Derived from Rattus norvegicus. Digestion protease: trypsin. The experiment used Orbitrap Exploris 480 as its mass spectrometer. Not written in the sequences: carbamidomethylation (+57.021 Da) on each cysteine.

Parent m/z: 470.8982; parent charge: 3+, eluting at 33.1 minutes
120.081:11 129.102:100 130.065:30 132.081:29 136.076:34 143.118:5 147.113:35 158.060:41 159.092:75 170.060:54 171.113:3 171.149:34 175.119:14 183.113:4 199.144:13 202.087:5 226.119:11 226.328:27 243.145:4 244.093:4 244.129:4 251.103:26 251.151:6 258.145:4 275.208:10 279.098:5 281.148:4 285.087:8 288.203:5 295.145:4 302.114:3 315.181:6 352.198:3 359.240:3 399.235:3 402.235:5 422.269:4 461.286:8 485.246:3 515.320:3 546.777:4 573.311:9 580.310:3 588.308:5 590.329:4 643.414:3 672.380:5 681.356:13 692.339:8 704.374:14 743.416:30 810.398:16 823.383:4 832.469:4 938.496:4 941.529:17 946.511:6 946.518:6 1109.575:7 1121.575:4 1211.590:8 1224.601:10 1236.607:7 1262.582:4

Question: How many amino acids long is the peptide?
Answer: 10 residues long.

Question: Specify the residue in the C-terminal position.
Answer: Lysine (K).

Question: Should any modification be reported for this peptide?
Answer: No reportable modification.

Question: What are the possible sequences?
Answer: WDYNKNEWKK [99%]

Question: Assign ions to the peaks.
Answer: 129.10 (y1-18), 136.08 (Y immonium), 147.11 (y1), 159.09 (W immonium), 275.21 (y2), 302.11 (b2), 461.29 (y3), 546.78 (y8-17^2+), 590.33 (y4), 704.37 (y5), 832.47 (y6), 946.51 (y7), 1109.58 (y8), 1224.60 (y9)

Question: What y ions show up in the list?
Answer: y1, y2, y3, y4, y5, y6, y7, y8 and y9.

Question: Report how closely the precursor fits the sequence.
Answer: The calculated m/z comes out at 470.8982, for an error of 0.0 ppm.